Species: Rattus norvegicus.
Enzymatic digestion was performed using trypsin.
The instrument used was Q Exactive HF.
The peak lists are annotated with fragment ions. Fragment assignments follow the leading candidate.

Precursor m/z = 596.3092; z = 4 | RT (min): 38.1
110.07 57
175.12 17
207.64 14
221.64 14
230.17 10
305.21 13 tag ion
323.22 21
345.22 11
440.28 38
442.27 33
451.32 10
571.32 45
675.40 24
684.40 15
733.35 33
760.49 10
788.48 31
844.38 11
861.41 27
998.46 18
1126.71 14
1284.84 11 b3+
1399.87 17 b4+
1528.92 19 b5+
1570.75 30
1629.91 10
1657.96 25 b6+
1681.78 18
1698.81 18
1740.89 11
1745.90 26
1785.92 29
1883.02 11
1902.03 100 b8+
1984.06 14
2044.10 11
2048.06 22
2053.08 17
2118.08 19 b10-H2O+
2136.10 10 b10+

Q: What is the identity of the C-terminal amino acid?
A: It is aspartate (D).

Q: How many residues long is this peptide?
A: 12 residues in total.

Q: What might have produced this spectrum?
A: (+304.21)-DK(+304.21)K(+304.21)DEEEDM(+15.99)SLD (very high, 98%)

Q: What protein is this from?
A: Proteasomal ubiquitin receptor ADRM1 (Adrm1, Q9JMB5), residues 396 to 407.

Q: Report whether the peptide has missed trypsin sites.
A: 2; cleavage was missed after K2 and K3.